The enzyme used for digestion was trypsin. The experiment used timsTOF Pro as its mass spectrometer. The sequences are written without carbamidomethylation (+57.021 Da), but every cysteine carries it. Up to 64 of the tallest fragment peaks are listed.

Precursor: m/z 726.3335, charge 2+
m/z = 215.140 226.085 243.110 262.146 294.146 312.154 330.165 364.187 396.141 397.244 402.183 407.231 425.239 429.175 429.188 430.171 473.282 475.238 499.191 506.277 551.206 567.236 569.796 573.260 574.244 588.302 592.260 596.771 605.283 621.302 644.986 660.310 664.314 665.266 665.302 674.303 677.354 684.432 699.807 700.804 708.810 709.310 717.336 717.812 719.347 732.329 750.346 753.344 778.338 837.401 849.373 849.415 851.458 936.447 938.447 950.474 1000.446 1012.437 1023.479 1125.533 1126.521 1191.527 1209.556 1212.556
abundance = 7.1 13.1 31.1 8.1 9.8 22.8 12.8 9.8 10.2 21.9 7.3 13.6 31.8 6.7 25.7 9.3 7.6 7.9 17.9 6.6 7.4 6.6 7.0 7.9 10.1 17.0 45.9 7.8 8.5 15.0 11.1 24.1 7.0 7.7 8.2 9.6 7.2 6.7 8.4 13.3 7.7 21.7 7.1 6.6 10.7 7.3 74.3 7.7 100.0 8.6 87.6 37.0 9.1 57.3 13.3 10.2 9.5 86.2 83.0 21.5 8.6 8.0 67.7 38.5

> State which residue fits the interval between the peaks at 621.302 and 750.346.
Peak-to-peak difference 129.044; matches glutamate (E), residue mass 129.043.

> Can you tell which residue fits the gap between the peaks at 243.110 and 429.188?
The observed gap, 186.078, agrees with the residue mass of tryptophan (W), 186.079.

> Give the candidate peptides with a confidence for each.
NQWSSVEDMISR
Match confidence: confident
Could also be: -

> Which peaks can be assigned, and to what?
226.09 -> b2-NH3, 243.11 -> b2, 429.19 -> b3, 499.19 -> b4-NH3, 506.28 -> y4, 596.77 -> y10-NH3++, 605.28 -> y10++, 621.30 -> y5, 660.31 -> y11-H2O++, 717.34 -> precursor-H2O++, 732.33 -> y6-H2O, 750.35 -> y6, 849.42 -> y7, 936.45 -> y8, 1023.48 -> y9, 1209.56 -> y10

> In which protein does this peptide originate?
AB hydrolase-1 domain-containing protein (EDS130_LOCUS85, A0A815P597, Adineta ricciae), residues 169 to 180.

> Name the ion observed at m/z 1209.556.
Ion y10 is the peak at m/z 1209.556: the last 10 residues (WSSVEDMISR), charge 1+.